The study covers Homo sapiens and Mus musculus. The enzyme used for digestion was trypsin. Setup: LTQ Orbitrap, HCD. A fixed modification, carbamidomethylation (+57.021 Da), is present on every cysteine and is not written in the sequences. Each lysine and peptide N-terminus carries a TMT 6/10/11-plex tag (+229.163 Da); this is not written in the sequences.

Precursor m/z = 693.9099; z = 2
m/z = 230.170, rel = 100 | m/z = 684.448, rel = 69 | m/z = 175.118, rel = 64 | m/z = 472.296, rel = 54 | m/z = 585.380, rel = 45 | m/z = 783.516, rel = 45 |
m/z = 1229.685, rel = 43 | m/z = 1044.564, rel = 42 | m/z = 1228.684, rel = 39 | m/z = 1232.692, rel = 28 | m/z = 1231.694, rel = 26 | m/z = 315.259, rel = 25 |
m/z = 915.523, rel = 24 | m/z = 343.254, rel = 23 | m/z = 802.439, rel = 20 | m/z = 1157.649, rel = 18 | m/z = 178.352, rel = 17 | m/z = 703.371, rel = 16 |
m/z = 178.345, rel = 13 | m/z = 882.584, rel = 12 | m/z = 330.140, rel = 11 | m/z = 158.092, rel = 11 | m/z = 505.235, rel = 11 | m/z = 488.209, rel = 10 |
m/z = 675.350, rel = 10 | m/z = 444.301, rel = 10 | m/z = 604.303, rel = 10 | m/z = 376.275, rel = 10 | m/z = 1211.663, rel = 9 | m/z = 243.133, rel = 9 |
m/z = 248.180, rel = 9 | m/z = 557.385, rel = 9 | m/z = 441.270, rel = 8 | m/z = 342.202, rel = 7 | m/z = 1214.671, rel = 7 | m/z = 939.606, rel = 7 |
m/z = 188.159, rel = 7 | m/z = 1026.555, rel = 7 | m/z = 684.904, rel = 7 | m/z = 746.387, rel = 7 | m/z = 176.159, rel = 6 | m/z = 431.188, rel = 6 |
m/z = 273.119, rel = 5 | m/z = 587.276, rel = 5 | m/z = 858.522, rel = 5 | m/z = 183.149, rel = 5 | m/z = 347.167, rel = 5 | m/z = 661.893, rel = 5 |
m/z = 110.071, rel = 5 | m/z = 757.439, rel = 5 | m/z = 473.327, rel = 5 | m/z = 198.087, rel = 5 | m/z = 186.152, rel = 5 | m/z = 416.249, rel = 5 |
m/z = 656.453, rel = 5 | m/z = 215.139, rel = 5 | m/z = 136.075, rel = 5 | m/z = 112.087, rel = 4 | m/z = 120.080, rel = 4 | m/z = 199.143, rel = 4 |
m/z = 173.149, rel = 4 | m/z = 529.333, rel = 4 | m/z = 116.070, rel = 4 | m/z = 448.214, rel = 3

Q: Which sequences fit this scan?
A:
#1 IEIVVVGTGDR (prob. 99%)

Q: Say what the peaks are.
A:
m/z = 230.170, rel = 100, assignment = whole tag | m/z = 684.448, rel = 69, assignment = b4 | m/z = 175.118, rel = 64, assignment = y1 | m/z = 472.296, rel = 54, assignment = b2 | m/z = 585.380, rel = 45, assignment = b3 | m/z = 783.516, rel = 45, assignment = b5 |
m/z = 1229.685, rel = 43, assignment = ? | m/z = 1044.564, rel = 42, assignment = y10 | m/z = 1228.684, rel = 39, assignment = ? | m/z = 1232.692, rel = 28, assignment = ? | m/z = 1231.694, rel = 26, assignment = ? | m/z = 315.259, rel = 25, assignment = a1 |
m/z = 915.523, rel = 24, assignment = y9 | m/z = 343.254, rel = 23, assignment = b1 | m/z = 802.439, rel = 20, assignment = y8 | m/z = 1157.649, rel = 18, assignment = ? | m/z = 178.352, rel = 17, assignment = ? | m/z = 703.371, rel = 16, assignment = y7 |
m/z = 178.345, rel = 13, assignment = ? | m/z = 882.584, rel = 12, assignment = b6 | m/z = 330.140, rel = 11, assignment = y3-NH3 | m/z = 158.092, rel = 11, assignment = y1-NH3 | m/z = 505.235, rel = 11, assignment = y5 | m/z = 488.209, rel = 10, assignment = y5-NH3 |
m/z = 675.350, rel = 10, assignment = ? | m/z = 444.301, rel = 10, assignment = a2 | m/z = 604.303, rel = 10, assignment = y6 | m/z = 376.275, rel = 10, assignment = ? | m/z = 1211.663, rel = 9, assignment = ? | m/z = 243.133, rel = 9, assignment = int. EI |
m/z = 248.180, rel = 9, assignment = ? | m/z = 557.385, rel = 9, assignment = a3 | m/z = 441.270, rel = 8, assignment = int. EIVV | m/z = 342.202, rel = 7, assignment = int. EIV | m/z = 1214.671, rel = 7, assignment = ? | m/z = 939.606, rel = 7, assignment = b7 |
m/z = 188.159, rel = 7, assignment = ? | m/z = 1026.555, rel = 7, assignment = y10-H2O | m/z = 684.904, rel = 7, assignment = p-H2O++ | m/z = 746.387, rel = 7, assignment = ? | m/z = 176.159, rel = 6, assignment = ? | m/z = 431.188, rel = 6, assignment = y4-NH3 |
m/z = 273.119, rel = 5, assignment = y2-NH3 | m/z = 587.276, rel = 5, assignment = y6-NH3 | m/z = 858.522, rel = 5, assignment = ? | m/z = 183.149, rel = 5, assignment = ? | m/z = 347.167, rel = 5, assignment = y3 | m/z = 661.893, rel = 5, assignment = ? |
m/z = 110.071, rel = 5, assignment = ? | m/z = 757.439, rel = 5, assignment = ? | m/z = 473.327, rel = 5, assignment = ? | m/z = 198.087, rel = 5, assignment = ? | m/z = 186.152, rel = 5, assignment = ? | m/z = 416.249, rel = 5, assignment = ? |
m/z = 656.453, rel = 5, assignment = a4 | m/z = 215.139, rel = 5, assignment = int. EI-CO | m/z = 136.075, rel = 5, assignment = ? | m/z = 112.087, rel = 4, assignment = Imm-R-NH3 | m/z = 120.080, rel = 4, assignment = ? | m/z = 199.143, rel = 4, assignment = int. VV |
m/z = 173.149, rel = 4, assignment = ? | m/z = 529.333, rel = 4, assignment = ? | m/z = 116.070, rel = 4, assignment = ? | m/z = 448.214, rel = 3, assignment = y4

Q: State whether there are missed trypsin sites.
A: No missed sites.

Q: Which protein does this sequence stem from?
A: NADH dehydrogenase [ubiquinone] 1 alpha subcomplex assembly factor 3 (NDUFAF3, Q9BU61, Homo sapiens), residues 112 to 122.

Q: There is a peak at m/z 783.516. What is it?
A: The peak at m/z 783.516 comes from b5, that is, the first 5 residues (IEIVV), charge 1+.

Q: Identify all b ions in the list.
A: b1, b2, b3, b4, b5, b6 and b7.